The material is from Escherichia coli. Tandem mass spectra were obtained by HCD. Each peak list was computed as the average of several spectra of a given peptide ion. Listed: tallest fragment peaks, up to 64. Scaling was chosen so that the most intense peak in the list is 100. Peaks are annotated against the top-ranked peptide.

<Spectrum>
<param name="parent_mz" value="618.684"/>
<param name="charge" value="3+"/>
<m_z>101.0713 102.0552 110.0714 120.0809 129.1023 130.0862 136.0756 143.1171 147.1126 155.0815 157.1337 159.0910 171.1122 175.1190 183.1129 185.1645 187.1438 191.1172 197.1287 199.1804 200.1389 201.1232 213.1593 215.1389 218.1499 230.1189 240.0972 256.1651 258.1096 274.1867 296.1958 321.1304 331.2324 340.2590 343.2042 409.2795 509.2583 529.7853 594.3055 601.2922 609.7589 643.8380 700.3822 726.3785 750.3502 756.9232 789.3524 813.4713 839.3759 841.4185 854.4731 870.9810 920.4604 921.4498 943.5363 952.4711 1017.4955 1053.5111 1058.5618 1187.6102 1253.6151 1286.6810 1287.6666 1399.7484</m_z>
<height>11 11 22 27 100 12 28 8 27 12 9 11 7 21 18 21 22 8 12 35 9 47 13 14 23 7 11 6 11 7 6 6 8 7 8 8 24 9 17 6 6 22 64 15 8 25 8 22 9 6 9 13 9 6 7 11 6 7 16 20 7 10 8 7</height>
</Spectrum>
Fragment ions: y1 +K at 147.1126; y2 +A at 218.1499; y3 +I at 331.2324; y6 +HEE at 726.3785; y7 +K at 854.4731; y9 +GF at 1058.5618; y9++ at 529.7853; y10 +E at 1187.6102; y10++ at 594.3055; y11 +V at 1286.6810; y11++ at 643.8380; y12 +L at 1399.7484; y12++ at 700.3822; y13++ +I at 756.9232; y14++ +L at 813.4713; y15++ +D at 870.9810; y1-H2O at 129.1023; y1-NH3 at 130.0862; y2-H2O at 200.1389; a2 at 201.1232; LV-CO internal at 185.1645; LV internal at 213.1593; LIL internal at 340.2590; imm E at 102.0552; imm H at 110.0714; imm F at 120.0809; y11 iso1 at 1287.6666
Likeliest peptide: LDLILVEGFKHEEIAK (prob. 0.99)
Formula: C86H140N20O25
Monoisotopic mass: 1853.0299 Da
Explained intensity: 59%
Source protein: Molybdopterin-guanine dinucleotide biosynthesis adapter protein (mobB, P32125)
Residues: 102-117